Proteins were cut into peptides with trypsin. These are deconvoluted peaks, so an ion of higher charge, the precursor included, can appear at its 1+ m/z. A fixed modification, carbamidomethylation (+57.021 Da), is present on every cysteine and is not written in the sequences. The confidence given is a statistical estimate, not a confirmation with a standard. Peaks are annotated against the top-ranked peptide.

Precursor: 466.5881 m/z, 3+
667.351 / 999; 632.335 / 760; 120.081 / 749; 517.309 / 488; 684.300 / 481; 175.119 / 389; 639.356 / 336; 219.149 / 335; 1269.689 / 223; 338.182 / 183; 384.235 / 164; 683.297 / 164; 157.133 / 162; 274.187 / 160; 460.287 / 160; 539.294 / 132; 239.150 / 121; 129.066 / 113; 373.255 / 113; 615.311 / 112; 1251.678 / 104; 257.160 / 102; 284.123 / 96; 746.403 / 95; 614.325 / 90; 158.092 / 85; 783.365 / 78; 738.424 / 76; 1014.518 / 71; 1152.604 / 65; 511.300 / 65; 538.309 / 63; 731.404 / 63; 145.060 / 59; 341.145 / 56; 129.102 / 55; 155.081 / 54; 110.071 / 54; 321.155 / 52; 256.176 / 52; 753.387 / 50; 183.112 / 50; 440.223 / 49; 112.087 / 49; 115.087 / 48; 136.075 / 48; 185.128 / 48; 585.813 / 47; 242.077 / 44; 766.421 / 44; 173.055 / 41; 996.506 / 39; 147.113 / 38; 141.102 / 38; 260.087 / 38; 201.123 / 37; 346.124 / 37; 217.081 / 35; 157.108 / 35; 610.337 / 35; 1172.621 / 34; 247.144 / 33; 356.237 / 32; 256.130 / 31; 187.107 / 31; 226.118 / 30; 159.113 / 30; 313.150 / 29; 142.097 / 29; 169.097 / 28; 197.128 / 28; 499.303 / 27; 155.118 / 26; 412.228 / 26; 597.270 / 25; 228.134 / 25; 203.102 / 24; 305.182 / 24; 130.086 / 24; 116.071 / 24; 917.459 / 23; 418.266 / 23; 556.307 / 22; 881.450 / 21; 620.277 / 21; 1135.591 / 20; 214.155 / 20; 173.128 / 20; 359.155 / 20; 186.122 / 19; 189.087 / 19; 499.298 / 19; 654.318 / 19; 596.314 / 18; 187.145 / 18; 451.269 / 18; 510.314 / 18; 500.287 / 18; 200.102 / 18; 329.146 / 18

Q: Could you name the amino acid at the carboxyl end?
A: R, arginine.

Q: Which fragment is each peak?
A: 175.119 is y1 +R, 274.187 is y2 +V, 373.255 is y3 +V, 460.287 is y4 +S, 517.309 is y5 +G, 632.335 is y6 +N[+0.9840], 731.404 is y7 +V, 917.459 is y9 +GE, 1014.518 is y10 +P, 585.813 is y11²⁺ +R, 1269.689 is y12 +V, 129.066 is b2 +GA, 228.134 is b3 +V, 384.235 is b4 +R, 538.309 is b6 +PG, 667.351 is b7 +E, 766.421 is b8 +V, 881.450 is b9 +N[+0.9840], 157.108 is y1-H2O, 158.092 is y1-NH3, 256.176 is y2-H2O, 257.160 is y2-NH3, 499.298 is y5-H2O, 500.287 is y5-NH3, 614.325 is y6-H2O, 615.311 is y6-NH3, 996.506 is y10-H2O, 1152.604 is y11-H2O, 1251.678 is y12-H2O, 356.237 is a4, 510.314 is a6, 639.356 is a7, 738.424 is a8, 145.060 is int. GS, 155.081 is int. PG, 159.113 is int. SV-CO, 169.097 is int. SV-H2O, 173.055 is int. N[+0.9840]G, 187.107 is int. SV, 242.077 is int. N[+0.9840]GS-H2O, 260.087 is int. N[+0.9840]GS, 284.123 is int. PGE, 359.155 is int. VN[+0.9840]GS, 440.223 is int. RPGE, 112.087 is R-NH3 immonium

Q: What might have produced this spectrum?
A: GAVRPGEVN[+0.9840]GSVVR
P(correct): 99%

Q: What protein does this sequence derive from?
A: SFRICE_008953 (SFRICE_008953, A0A2H1VZB2, Spodoptera frugiperda), residues 608 to 621 (not unique: other genes encoding it, 1).

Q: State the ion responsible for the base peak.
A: The signal at m/z 667.351 corresponds to b7, namely the first 7 residues (GAVRPGE), charge 1+.

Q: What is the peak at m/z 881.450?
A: mz=881.450; ion=b9; description=the first 9 residues (GAVRPGEVN), charge 1+

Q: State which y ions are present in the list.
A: y1, y2, y3, y4, y5, y6, y7, y9, y10, y11 and y12.